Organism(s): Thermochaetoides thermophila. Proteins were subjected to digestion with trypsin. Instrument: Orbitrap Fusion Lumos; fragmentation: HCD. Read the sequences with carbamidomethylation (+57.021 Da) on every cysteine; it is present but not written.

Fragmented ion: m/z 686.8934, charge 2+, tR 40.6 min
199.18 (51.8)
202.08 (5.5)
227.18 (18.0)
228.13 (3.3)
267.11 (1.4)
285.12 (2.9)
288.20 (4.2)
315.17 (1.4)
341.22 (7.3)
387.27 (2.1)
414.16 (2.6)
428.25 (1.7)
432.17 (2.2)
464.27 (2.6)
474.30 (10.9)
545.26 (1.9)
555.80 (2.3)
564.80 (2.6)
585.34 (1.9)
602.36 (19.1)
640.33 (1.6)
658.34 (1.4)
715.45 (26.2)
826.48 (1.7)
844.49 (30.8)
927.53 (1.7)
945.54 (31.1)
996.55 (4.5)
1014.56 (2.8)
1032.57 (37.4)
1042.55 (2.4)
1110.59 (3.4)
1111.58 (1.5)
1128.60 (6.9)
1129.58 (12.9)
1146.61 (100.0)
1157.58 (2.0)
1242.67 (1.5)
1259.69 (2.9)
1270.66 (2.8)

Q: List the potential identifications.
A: LINSTEIQSVLR
How sure: very high

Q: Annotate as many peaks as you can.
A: 199.18 a2; 202.08 int(NS); 227.18 b2; 228.13 int(IN); 288.20 y2; 315.17 int(INS); 341.22 b3; 387.27 y3; 428.25 b4; 432.17 int(NSTE); 464.27 y8-18^2; 474.30 y4; 564.80 y10-18^2; 585.34 y5-17; 602.36 y5; 640.33 b6-18; 658.34 b6; 715.45 y6; 826.48 y7-18; 844.49 y7; 927.53 y8-18; 945.54 y8; 1014.56 y9-18; 1032.57 y9; 1128.60 y10-18; 1129.58 y10-17; 1146.61 y10; 1242.67 y11-17; 1259.69 y11

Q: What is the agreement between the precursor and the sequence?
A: The mass error is 0.0 ppm, as the calculated m/z is 686.8934.